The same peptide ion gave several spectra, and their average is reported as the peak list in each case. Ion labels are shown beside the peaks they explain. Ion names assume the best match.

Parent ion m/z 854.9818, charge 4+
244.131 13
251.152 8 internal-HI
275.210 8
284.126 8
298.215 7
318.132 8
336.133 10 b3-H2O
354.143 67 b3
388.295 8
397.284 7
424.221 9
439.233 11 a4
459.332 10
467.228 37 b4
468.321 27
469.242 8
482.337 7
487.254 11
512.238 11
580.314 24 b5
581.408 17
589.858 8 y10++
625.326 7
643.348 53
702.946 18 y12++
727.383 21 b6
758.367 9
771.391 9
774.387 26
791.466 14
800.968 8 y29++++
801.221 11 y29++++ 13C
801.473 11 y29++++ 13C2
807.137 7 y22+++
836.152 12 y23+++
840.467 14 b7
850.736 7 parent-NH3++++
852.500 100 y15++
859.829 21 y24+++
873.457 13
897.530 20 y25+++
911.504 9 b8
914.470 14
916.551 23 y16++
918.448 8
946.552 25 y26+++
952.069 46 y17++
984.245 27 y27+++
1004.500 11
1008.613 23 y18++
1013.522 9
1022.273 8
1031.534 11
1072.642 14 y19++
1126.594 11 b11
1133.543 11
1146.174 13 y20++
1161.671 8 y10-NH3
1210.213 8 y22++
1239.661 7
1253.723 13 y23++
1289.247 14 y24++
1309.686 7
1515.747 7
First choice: TDHILFIASGAFQIAKPSDLIPELQGRLPIR, 0.99
Chemical formula: C157H254N42O43
Theoretical neutral mass: 3415.8980 Da
Share of listed intensity explained: 63%
Protein's organism: Escherichia coli

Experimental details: Source species: Escherichia coli. Fragmentation was done with HCD.